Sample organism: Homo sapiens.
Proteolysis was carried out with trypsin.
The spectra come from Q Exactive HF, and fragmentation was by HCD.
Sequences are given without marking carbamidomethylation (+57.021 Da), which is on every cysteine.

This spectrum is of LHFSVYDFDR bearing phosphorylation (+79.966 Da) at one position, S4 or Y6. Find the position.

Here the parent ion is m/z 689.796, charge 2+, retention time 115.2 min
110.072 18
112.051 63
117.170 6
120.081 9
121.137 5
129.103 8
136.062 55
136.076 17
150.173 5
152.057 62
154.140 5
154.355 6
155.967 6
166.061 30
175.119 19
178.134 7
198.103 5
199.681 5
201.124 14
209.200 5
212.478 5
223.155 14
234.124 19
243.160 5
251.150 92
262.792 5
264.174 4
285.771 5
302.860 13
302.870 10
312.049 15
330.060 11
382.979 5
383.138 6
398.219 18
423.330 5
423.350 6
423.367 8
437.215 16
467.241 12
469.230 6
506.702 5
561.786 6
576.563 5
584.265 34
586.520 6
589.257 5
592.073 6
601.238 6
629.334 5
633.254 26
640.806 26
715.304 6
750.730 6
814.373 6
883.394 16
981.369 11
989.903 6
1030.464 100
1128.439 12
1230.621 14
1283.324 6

Ion evidence (y5 at 715.304 and y6 at 814.373) fits S4, not Y6. The residue carrying it is S4: LHFS[Phospho]VYDFDR.

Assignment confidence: confident, 99%
Annotation: immonium H 110.072 | immonium F 120.081 | immonium Y 136.076 | y1 175.119 | a2 223.155 | b2 251.150 | b3 398.219 | y3 437.215 | b4-H3PO4 467.241 | y9-H3PO4^2 584.265 | y9^2 633.254 | p-H3PO4^2 640.806 | y5 715.304 | y6 814.373 | y7-H3PO4 883.394 | y7 981.369 | y8-H3PO4 1030.464 | y8 1128.439